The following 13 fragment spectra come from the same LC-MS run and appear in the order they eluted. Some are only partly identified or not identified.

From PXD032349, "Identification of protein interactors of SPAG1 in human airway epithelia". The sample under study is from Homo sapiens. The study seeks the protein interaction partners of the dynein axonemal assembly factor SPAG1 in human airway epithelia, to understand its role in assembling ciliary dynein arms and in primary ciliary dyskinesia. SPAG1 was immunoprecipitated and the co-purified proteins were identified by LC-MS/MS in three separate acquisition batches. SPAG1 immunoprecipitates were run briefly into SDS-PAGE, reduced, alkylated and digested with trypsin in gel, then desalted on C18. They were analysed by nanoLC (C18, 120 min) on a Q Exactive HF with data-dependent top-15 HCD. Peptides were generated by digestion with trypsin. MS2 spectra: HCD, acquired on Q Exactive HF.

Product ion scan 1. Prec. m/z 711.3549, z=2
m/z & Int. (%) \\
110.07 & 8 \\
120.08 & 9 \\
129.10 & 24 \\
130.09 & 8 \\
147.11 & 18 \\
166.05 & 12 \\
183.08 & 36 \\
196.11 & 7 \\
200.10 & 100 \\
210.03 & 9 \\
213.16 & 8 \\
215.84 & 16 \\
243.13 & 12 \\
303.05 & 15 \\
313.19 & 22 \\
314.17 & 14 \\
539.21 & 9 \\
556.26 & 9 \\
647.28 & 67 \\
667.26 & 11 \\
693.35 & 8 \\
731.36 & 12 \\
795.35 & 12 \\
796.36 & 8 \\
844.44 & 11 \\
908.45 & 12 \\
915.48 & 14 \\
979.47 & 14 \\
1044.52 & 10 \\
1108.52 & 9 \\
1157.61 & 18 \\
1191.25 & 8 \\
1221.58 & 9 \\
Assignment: AQLEALKEEM(+15.99)DK at M+1 (very high, 99%)
Modifications: oxidation on M10 | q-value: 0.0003
Labelled peaks:
129.10 y1-H2O
130.09 y1-NH3
147.11 y1
183.08 b2-NH3
200.10 b2
243.13 internal-LE
313.19 b3
314.17 internal-LEA
667.26 y5
795.35 y6
844.44 y7-CH4SO
908.45 y7
915.48 y8-CH4SO
979.47 y8
1044.52 y9-CH4SO
1108.52 y9
1157.61 y10-CH4SO
1221.58 y10

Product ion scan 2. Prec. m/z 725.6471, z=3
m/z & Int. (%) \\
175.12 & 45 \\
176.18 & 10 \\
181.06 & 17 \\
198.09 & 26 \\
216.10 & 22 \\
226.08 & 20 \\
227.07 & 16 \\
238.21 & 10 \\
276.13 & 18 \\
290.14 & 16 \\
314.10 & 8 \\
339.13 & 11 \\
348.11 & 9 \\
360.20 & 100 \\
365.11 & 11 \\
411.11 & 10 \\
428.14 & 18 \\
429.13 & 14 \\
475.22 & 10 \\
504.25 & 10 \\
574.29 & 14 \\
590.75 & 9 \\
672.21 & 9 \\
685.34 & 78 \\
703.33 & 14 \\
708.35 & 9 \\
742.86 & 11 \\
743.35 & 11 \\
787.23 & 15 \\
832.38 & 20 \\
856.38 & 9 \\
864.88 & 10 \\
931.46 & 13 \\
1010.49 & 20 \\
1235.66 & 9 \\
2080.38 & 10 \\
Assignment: QDSDEDDGPQRVEEVDQGR at M+1 (very high, 99%)
Modifications: none | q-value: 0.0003
Labelled peaks:
175.12 y1
216.10 a2
226.08 b2-H2O
227.07 b2-NH3
314.10 b3-NH3
360.20 y3
428.14 b4-H2O
429.13 b4-NH3
475.22 y4
574.29 y5
672.21 b6-H2O
685.34 y12++
703.33 y6
742.86 y13++
787.23 b7-H2O
832.38 y7
856.38 y15-NH3++
864.88 y15++
931.46 y8

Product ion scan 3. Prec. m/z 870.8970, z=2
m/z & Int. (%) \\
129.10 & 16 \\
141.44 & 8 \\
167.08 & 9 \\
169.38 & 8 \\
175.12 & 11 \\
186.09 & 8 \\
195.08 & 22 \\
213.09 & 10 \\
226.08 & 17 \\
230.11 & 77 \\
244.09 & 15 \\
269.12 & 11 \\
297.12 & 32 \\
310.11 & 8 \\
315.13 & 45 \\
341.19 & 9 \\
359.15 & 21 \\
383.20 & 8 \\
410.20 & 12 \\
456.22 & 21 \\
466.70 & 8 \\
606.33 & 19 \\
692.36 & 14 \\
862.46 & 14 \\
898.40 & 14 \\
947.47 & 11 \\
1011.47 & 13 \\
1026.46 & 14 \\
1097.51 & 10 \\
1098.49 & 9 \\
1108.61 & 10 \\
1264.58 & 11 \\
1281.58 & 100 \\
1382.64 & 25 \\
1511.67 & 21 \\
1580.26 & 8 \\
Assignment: TQETPSAQM(+31.99)EGFLNR (high, 90%)
Modifications: dioxidation on M9 | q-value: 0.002
Labelled peaks:
175.12 y1
213.09 b2-NH3
230.11 b2
359.15 b3
606.33 y5
898.40 y7
1026.46 y8
1097.51 y9
1281.58 y11
1382.64 y12
1511.67 y13

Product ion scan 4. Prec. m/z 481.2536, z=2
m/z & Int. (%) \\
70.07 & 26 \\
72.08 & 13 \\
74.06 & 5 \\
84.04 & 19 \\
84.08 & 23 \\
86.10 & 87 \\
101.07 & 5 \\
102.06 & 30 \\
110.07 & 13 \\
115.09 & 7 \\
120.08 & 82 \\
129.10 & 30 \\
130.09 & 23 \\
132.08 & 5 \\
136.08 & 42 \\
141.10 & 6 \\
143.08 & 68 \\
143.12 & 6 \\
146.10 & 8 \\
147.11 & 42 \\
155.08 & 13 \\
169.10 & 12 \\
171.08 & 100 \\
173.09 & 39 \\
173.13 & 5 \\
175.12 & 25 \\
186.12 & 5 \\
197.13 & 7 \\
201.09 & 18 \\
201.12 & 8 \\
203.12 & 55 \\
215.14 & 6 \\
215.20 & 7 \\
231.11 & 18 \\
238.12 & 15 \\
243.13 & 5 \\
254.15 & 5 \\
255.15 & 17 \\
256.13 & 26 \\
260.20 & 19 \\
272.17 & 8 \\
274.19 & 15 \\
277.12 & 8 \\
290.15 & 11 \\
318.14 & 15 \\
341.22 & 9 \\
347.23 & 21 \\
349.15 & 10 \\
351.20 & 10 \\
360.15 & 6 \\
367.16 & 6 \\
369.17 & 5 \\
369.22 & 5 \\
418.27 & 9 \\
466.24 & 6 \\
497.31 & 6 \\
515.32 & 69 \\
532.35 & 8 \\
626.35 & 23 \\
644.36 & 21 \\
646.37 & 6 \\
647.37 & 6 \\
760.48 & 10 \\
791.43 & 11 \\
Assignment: (+26.02)-SGFEPASLK (high, 85%) / other (very low, 15%)
Modifications: an acetaldehyde adduct on the N-terminus | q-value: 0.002
Labelled peaks:
70.07 imm(P)
84.04 imm(E-H2O)
84.08 imm(K-NH3)
86.10 imm(L/I)
102.06 imm(E)
120.08 imm(F)
129.10 y1-H2O
130.09 y1-NH3
141.10 internal-PA-CO
143.08 a2
147.11 y1
169.10 internal-PA
171.08 b2
201.12 y4-NH3++
238.12 internal-PAS-H2O
256.13 internal-PAS
260.20 y2
277.12 internal-FE
290.15 a3
318.14 b3
347.23 y3
369.22 internal-PASL
418.27 y4
497.31 y5-H2O
515.32 y5
626.35 y6-H2O
644.36 y6
791.43 y7

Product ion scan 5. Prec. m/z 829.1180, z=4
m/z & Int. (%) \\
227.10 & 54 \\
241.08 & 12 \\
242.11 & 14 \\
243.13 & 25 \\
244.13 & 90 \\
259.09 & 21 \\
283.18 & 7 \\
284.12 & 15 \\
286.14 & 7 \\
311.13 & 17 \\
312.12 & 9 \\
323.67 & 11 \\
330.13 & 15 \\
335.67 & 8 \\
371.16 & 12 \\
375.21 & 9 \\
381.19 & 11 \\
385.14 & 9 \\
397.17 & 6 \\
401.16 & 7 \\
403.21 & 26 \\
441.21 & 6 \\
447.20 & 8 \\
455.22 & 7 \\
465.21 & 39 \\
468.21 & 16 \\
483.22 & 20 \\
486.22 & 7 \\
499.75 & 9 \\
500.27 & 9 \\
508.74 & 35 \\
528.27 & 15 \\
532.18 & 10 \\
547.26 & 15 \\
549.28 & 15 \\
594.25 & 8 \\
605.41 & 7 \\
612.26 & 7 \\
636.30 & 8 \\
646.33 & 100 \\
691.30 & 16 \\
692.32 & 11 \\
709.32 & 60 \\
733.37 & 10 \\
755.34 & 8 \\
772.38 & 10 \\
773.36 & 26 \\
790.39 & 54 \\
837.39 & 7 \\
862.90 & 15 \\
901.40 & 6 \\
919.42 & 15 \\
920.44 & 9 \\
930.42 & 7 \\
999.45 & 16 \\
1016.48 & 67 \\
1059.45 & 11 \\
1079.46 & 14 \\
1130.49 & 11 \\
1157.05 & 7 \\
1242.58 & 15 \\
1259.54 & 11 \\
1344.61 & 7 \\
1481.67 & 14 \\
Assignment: LEEGVASDEEAEEAQPGSGPSPEPEGSPPAHPQ at M+2 (very high, 98%)
Modifications: none | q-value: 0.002
Labelled peaks:
227.10 y2-NH3
241.08 internal-EE-H2O
242.11 internal-PGS
243.13 b2
244.13 y2
259.09 internal-EE
284.12 internal-PEG
286.14 internal-EGV
312.12 internal-EEA-H2O
323.67 y6++
330.13 internal-EEA
371.16 internal-PEGS
381.19 y3
403.21 internal-PPAH
468.21 internal-PEGSP
483.22 internal-PGSGPS
499.75 y10-H2O++
500.27 internal-PPAHP
508.74 y10++
528.27 b5
549.28 y5
646.33 y6
733.37 y7
772.38 y8-H2O
773.36 y8-NH3
790.39 y8
862.90 y18++
901.40 y9-H2O
919.42 y9
930.42 b9
999.45 y10-NH3
1016.48 y10
1059.45 b10
1130.49 b11
1242.58 y12
1259.54 b12

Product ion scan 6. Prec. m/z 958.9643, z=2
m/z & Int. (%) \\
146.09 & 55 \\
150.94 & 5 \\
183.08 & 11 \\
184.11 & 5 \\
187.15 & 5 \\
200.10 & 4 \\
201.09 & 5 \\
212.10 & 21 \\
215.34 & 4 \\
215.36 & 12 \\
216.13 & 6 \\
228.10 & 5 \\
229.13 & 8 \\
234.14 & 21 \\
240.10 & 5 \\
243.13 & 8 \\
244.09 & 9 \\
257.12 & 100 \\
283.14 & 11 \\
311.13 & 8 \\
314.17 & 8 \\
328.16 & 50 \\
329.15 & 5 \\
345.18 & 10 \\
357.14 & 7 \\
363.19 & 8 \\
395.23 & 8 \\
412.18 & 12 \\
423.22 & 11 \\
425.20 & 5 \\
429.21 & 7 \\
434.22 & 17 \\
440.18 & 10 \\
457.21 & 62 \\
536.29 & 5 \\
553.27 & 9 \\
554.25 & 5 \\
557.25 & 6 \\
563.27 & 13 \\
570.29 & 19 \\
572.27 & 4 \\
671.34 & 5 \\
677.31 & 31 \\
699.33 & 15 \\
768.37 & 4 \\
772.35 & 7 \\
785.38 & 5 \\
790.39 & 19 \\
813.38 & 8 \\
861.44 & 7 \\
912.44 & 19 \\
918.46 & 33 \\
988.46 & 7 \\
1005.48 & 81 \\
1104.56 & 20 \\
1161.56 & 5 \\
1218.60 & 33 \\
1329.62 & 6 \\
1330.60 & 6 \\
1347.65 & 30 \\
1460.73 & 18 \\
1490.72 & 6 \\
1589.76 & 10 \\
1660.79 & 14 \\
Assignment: (+57.02)-AQAELENVSGALNEAESK (moderate, 65%) / other (very low, 35%)
Labelled peaks:
183.08 internal-AE-H2O
200.10 internal-QA
201.09 internal-AE
216.13 y2-H2O
229.13 a2
234.14 y2
240.10 b2-NH3
243.13 internal-EL
244.09 internal-EN
257.12 b2
311.13 b3-NH3
314.17 internal-AEL
328.16 b3
329.15 internal-QAE
345.18 y3-H2O
363.19 y3
429.21 a4
434.22 y4
440.18 b4-NH3
457.21 b4
553.27 b5-NH3
563.27 y5
570.29 b5
671.34 a6
677.31 y6
699.33 b6
785.38 a7
790.39 y7
813.38 b7
861.44 y8
912.44 b8
918.46 y9
988.46 y10-NH3
1005.48 y10
1104.56 y11
1218.60 y12
1329.62 y13-H2O
1330.60 y13-NH3
1347.65 y13
1460.73 y14
1589.76 y15
1660.79 y16

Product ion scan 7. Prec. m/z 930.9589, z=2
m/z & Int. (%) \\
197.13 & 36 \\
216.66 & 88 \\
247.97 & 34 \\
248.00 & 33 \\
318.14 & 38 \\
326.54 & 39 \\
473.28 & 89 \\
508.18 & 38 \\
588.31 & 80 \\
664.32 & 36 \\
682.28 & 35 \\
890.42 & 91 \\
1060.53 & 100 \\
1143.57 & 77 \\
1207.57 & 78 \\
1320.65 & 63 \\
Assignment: TENPVIM(+15.99)GLSSQN(+0.98)GQLR (high, 90%)
Modifications: oxidation on M7 and deamidation on N13 | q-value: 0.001
Labelled peaks:
197.13 internal-PV
318.14 internal-IM(+15.99)G
473.28 y4
588.31 y5
890.42 y8
1060.53 y10
1143.57 y11-CH4SO
1207.57 y11
1320.65 y12

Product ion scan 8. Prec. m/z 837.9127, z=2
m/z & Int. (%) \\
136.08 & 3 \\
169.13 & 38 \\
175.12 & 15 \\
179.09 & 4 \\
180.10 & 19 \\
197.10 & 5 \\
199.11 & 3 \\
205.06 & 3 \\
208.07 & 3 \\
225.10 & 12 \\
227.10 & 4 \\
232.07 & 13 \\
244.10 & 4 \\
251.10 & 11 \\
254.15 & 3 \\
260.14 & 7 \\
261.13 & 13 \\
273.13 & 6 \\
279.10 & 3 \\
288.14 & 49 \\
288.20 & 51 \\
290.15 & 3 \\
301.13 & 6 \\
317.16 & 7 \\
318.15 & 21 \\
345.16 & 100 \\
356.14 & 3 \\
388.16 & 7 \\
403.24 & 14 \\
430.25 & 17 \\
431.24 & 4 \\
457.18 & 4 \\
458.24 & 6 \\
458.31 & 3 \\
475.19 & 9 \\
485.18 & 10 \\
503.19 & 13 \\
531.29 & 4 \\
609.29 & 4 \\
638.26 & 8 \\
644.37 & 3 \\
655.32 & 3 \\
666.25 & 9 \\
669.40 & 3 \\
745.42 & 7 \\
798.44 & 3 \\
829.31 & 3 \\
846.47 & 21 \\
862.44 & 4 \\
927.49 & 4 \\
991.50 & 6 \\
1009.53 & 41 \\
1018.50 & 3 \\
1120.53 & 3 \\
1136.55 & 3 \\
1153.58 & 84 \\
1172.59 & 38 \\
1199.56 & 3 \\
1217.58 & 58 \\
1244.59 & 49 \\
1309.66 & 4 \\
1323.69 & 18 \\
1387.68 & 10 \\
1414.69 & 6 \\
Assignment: (+43.01)-IMGIPEEEQM(+15.99)GLLR (high, 85%) / other (very low, 15%)
Modifications: carbamylation on the N-terminus and oxidation on M10 | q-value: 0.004
Labelled peaks:
175.12 y1
260.14 a2
288.14 b2
288.20 y2
317.16 a3
318.15 internal-M(+15.99)GL
345.16 b3
356.14 internal-PEE
430.25 a4
458.24 b4
458.31 y4
609.29 y10++
798.44 y7-CH4SO
862.44 y7
927.49 y8-CH4SO
1120.53 y9
1153.58 y10-CH4SO
1199.56 y10-H2O
1217.58 y10
1323.69 y12-CH4SO
1387.68 y12

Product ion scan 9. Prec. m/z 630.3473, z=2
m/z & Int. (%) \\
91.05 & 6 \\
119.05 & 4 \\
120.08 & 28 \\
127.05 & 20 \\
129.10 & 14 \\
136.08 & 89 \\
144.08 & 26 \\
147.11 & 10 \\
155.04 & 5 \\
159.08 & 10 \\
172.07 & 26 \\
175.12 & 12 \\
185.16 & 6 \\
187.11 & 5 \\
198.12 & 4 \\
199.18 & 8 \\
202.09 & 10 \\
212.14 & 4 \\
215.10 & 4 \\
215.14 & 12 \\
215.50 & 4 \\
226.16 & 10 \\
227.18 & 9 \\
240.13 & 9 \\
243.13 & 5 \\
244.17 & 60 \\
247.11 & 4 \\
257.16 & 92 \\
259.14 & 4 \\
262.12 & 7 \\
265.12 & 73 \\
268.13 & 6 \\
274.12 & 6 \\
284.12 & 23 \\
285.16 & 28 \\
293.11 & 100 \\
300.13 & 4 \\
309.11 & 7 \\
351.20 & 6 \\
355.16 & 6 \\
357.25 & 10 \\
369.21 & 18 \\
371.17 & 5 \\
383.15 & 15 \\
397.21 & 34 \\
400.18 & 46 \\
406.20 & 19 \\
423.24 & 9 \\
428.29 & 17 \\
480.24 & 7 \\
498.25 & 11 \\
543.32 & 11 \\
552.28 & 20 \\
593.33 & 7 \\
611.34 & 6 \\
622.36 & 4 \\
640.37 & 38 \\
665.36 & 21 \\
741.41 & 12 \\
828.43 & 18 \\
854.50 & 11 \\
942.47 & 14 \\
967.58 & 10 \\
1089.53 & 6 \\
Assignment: YEILTPN(+0.98)AIPK (very high, 99%)
Modifications: deamidation on N7 | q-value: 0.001
Labelled peaks:
129.10 y1-H2O
136.08 imm(Y)
147.11 y1
199.18 internal-IL-CO
215.14 internal-LT
226.16 y2-H2O
227.18 internal-IL
243.13 internal-EI
244.17 y2
265.12 a2
284.12 internal-PN(+0.98)A
293.11 b2
357.25 y3
397.21 internal-PN(+0.98)AI
406.20 b3
428.29 y4
543.32 y5
640.37 y6
741.41 y7
854.50 y8
967.58 y9

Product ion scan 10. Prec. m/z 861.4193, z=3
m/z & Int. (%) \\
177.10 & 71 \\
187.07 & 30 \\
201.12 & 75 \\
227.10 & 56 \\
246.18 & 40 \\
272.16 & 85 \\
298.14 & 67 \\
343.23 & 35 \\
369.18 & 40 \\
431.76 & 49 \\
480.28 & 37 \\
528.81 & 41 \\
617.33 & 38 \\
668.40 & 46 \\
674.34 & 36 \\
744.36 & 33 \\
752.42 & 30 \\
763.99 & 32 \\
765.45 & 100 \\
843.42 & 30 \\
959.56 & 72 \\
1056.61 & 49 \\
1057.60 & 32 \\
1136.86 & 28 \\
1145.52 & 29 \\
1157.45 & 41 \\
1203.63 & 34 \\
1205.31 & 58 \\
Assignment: GEDGDGEPEGTLPAEAPPPPPPVEVK at M+1 (high, 90%)
Modifications: none | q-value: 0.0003
Labelled peaks:
187.07 b2
246.18 y2
272.16 internal-GTL
298.14 internal-PAE
369.18 internal-PAEA
431.76 y8++
480.28 y9++
528.81 y10++
617.33 internal-PPPPVE
668.40 y6
765.45 y7
959.56 y9
1056.61 y10
1157.45 b12

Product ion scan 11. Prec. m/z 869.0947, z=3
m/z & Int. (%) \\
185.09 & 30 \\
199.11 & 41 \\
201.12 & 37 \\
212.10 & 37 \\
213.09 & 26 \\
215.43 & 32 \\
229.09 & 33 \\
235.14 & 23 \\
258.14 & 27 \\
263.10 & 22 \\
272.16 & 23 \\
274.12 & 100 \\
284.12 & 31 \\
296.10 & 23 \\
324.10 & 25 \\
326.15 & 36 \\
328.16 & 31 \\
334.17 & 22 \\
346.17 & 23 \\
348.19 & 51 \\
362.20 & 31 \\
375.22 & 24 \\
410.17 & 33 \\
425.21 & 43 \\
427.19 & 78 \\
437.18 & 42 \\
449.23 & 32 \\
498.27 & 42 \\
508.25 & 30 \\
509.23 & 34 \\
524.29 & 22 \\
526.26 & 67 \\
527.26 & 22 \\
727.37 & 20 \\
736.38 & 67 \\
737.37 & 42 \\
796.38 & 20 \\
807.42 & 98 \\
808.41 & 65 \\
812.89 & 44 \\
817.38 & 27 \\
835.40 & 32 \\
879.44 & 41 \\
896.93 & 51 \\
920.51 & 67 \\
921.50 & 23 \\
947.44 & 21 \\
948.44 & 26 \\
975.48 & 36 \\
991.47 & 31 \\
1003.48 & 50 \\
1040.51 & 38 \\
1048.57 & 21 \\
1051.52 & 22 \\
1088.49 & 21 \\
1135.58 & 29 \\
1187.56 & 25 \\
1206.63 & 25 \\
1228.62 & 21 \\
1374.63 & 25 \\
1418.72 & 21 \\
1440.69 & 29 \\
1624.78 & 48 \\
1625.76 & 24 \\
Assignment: TPNNVVSTPAPSPDASQLASSLSSQK + a sodium ion in place of a proton (+21.982 Da) (site open) (high, 90%)
Labelled peaks:
185.09 internal-PS
199.11 b2
201.12 internal-SL
212.10 internal-PN
229.09 internal-NN
258.14 y2-NH3
272.16 internal-LAS
326.15 internal-PNN
328.16 internal-NNV
362.20 y3
410.17 b4-NH3
425.21 internal-PNNV
427.19 b4
449.23 y4
498.27 a5
508.25 b5-H2O
509.23 b5-NH3
526.26 b5
736.38 y7
796.38 b8-NH3
807.42 y8
812.89 y16++
896.93 y18++
920.51 y9
947.44 y19++
1040.51 y21++
1048.57 y10
1135.58 y11
1206.63 y12
1440.69 y14
1624.78 y16

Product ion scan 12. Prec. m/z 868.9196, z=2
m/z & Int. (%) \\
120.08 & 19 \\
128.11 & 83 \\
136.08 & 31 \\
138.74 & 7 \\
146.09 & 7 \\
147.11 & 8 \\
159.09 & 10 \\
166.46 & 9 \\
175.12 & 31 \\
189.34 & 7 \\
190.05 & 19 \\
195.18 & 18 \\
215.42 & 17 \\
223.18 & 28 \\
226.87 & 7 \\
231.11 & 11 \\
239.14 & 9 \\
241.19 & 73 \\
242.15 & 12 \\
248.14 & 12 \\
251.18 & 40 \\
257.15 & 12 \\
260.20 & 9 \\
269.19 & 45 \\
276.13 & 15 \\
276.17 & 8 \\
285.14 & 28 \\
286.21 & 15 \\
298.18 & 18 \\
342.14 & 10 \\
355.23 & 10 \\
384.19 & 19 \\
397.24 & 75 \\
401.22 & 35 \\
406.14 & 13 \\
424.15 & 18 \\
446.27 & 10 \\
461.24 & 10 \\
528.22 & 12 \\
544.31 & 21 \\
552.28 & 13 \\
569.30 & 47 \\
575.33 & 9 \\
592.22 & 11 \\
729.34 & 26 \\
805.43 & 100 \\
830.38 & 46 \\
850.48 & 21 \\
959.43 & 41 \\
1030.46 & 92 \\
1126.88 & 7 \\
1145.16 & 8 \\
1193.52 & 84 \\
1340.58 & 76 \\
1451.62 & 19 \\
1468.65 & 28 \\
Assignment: (+42.01)-LLQFYAETC(+57.02)PAPER (moderate, 80%) / other (very low, 20%)
Labelled peaks:
120.08 imm(F)
128.11 a1
136.08 imm(Y)
175.12 y1
241.19 a2
242.15 internal-LQ
248.14 internal-QF-CO
251.18 b2-H2O
269.19 b2
276.13 internal-QF
384.19 y3-NH3
397.24 b3
401.22 y3
544.31 b4
552.28 y5-NH3
569.30 y5
729.34 y6
830.38 y7
959.43 y8
1030.46 y9
1193.52 y10
1340.58 y11
1451.62 y12-NH3
1468.65 y12

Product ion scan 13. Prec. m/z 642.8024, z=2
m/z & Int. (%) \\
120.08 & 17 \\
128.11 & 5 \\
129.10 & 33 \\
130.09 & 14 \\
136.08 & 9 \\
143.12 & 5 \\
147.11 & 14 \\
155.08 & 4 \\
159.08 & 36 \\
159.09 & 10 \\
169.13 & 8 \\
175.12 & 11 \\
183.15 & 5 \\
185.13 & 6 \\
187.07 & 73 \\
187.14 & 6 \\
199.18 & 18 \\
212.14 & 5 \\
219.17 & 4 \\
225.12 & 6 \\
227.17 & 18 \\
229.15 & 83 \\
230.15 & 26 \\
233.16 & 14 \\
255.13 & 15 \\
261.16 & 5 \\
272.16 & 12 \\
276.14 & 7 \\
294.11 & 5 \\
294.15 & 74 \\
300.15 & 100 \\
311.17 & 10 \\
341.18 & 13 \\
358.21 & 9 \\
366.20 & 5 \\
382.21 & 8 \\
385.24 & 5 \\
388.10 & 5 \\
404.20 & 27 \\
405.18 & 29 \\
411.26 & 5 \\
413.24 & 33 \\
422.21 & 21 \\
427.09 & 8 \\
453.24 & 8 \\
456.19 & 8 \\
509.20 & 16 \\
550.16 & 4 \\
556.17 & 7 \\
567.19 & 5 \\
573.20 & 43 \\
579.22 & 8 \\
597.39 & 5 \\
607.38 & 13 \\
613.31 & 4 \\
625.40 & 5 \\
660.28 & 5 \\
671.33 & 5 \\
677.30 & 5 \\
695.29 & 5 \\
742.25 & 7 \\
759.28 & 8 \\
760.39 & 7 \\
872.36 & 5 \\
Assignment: DALLLWC(+47.98)QM(+15.99)K (high, 90%)
Modifications: trioxidation on C7 and oxidation on M9 | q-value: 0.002
Labelled peaks:
129.10 y1-H2O
130.09 y1-NH3
147.11 y1
159.08 a2
159.09 imm(W)
185.13 internal-AL
187.07 b2
199.18 internal-LL-CO
227.17 internal-LL
230.15 y2-CH4SO
272.16 a3
276.14 y2-H2O
294.15 y2
300.15 b3
358.21 y3-CH4SO
385.24 a4
404.20 y3-H2O
405.18 y3-NH3
413.24 b4
422.21 y3
427.09 internal-C(+47.98)QM(+15.99)
509.20 y4-CH4SO
556.17 y4-NH3
573.20 y4
579.22 internal-LWC(+47.98)Q
742.25 y5-NH3
759.28 y5
872.36 y6